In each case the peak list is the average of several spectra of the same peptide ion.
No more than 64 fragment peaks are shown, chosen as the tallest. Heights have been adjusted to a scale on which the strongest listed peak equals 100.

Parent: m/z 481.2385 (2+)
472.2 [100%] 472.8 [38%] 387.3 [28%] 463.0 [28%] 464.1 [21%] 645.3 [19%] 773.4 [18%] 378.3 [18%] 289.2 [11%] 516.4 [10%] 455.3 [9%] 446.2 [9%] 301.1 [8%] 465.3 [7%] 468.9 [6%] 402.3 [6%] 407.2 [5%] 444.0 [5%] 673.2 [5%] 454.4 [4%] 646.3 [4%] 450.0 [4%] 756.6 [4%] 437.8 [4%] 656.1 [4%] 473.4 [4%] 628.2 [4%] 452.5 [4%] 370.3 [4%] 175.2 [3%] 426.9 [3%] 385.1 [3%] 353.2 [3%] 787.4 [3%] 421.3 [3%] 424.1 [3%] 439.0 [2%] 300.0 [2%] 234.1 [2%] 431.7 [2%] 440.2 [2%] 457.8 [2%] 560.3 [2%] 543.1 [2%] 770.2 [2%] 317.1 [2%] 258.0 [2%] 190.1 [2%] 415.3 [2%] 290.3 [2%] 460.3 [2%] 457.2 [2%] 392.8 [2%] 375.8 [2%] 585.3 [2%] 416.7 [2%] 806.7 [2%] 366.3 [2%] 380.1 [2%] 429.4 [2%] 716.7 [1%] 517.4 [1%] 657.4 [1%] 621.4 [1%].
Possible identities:
1. STQENLNR [0.99]
Formula: C37H64N14O16
Monoisotopic mass: 960.4625 Da
Intensity explained: 50%
Protein match: Midasin (mdn1, O94248)
Location: 137-144
Taxon: Schizosaccharomyces pombe
Peak labels: 175.2 -> y1+ | 289.2 -> y2+ or a3+ | 317.1 -> b3+ | 378.3 -> y6-H2O++ | 387.3 -> y6++ | 402.3 -> y3+ | 446.2 -> b4+ | 472.2 -> precursor-H2O++ | 516.4 -> y4+ | 517.4 -> y4+ isotope | 560.3 -> b5+ | 645.3 -> y5+ | 646.3 -> y5+ isotope | 773.4 -> y6+ | 787.4 -> b7+

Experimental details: The sample was taken from Schizosaccharomyces pombe. Fragmentation was carried out by CID. MS2 resolution: low (0.5 m/z tolerance).